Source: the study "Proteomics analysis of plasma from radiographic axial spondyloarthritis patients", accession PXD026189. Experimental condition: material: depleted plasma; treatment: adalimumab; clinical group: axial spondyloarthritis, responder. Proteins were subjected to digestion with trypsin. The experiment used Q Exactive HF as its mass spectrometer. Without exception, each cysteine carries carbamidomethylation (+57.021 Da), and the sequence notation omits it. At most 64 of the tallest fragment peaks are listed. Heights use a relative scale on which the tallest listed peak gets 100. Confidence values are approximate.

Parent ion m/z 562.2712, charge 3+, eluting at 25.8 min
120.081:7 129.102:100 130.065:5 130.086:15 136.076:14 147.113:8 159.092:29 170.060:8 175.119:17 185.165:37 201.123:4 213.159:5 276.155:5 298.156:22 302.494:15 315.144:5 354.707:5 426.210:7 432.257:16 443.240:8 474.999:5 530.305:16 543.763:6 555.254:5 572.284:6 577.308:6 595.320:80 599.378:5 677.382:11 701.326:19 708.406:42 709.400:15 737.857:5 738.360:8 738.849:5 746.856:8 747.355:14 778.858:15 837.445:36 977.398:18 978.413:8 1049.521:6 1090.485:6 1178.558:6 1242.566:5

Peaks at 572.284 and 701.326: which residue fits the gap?
A difference of 129.042 is observed; it matches glutamate (E), residue mass 129.043.

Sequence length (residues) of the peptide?
12 amino acid residues.

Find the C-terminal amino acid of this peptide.
Lysine [K].

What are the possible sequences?
KWQEEM[Oxidation]ELYRQ[Deamidated]K
Match probability: 0.99
Close rivals: none in contention

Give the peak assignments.
147.113: y1
276.155: y2
432.257: y3
595.320: y4
708.406: y5
354.707: y5++
837.445: y6
1242.566: y9
778.858: y11++
443.240: b3
572.284: b4
701.326: b5
977.398: b7
1090.485: b8
129.102: y1-H2O
130.086: y1-NH3
577.308: y4-H2O
1049.521: y8-CH4SO
746.856: y11-CH4SO++
298.156: b2-NH3
426.210: b3-NH3
555.254: b4-NH3
315.144: internal-WQ
136.076: imm. Y
159.092: imm. W
747.355: y11-CH4SO++ isotope

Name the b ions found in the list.
b3, b4, b5, b7 and b8.

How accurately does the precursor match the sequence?
We calculate m/z 562.2715, so the error is -0.5 ppm.